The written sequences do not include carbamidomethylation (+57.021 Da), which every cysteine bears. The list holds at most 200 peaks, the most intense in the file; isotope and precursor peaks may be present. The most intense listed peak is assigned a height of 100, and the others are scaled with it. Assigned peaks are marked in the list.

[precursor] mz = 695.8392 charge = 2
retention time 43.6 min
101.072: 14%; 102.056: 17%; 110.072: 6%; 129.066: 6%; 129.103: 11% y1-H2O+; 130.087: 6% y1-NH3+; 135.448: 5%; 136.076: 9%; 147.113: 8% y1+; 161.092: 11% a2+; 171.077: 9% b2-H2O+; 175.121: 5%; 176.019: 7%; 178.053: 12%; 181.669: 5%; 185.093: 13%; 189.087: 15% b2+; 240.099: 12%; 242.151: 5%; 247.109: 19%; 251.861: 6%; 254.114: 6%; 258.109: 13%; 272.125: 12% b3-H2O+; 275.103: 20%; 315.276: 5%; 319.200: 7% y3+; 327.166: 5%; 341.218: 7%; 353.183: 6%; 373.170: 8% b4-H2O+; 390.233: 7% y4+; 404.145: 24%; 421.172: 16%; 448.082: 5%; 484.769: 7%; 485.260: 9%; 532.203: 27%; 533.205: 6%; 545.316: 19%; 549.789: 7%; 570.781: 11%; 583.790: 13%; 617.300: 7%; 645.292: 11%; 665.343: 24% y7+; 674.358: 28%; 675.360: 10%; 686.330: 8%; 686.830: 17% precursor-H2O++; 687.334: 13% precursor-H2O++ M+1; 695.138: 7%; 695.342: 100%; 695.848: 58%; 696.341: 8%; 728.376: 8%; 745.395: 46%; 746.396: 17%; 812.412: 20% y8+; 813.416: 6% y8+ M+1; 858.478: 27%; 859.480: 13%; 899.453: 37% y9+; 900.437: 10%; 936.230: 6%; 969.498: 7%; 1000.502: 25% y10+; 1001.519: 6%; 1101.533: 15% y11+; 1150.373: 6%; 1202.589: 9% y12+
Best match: TSTTTSFSTSATAK
Assignment confidence: 0.99
Could also be: nothing close
Modifications: none; Precursor error: +1.1 ppm; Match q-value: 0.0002; Precursor neutral mass: 1389.664 Da; Stretches of unproven order: T1-S2, S8-S10, T12-A13

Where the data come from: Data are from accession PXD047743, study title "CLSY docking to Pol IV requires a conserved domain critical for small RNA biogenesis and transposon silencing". In terms of species, the sample is from Arabidopsis thaliana. The proteins had been digested by trypsin. The instrument in this experiment was Q Exactive.